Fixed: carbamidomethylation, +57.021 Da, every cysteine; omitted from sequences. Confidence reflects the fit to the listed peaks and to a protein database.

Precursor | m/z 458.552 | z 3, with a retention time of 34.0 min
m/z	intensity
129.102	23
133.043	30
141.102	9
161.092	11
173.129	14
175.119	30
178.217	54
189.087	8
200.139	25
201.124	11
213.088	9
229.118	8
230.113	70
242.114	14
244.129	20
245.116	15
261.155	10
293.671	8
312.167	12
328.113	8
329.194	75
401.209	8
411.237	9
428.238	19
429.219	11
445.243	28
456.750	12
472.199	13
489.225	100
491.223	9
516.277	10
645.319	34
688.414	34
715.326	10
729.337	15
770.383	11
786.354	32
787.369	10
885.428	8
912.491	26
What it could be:
1. APK(gg)SACGVCPGR [secure]
Modifications: a diglycine remnant of ubiquitin on K3
Molecular formula: C54H92N20O18S2
Monoisotopic mass: 1372.6340 Da
Intensity explained: 45%
Bonds covered: 6 of 11
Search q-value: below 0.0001
Protein match: Large ribosomal subunit protein eL34 (RPL34, P49207)
Taxon: Homo sapiens
Precursor neutral mass: 1372.634 Da
Peaks accounted for:
129.102	23	none
133.043	30	immonium C(cam)
141.102	9	a2
161.092	11	none
173.129	14	none
175.119	30	y1
178.217	54	none
189.087	8	none
200.139	25	none
201.124	11	none
213.088	9	none
229.118	8	none
230.113	70	none
242.114	14	none
244.129	20	none
245.116	15	y4²⁺
261.155	10	none
293.671	8	none
312.167	12	y3-NH3
328.113	8	none
329.194	75	y3
401.209	8	none
411.237	9	b3
428.238	19	none
429.219	11	none
445.243	28	none
456.750	12	none
472.199	13	y4-NH3
489.225	100	y4
491.223	9	none
516.277	10	none
645.319	34	y6
688.414	34	none
715.326	10	internal PK(gg)SACG
729.337	15	b6
770.383	11	none
786.354	32	b7
787.369	10	none
885.428	8	b8
912.491	26	none

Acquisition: Organism of origin: Homo sapiens. Conditions of this sample: strain: HEK293T; material: cells; genotype: mysterin wild type overexpression; extract: K-ε-GG ubiquitin remnant peptide enrichment. Protease for the digest: trypsin. Which instrument and fragmentation? Orbitrap Fusion Lumos and HCD.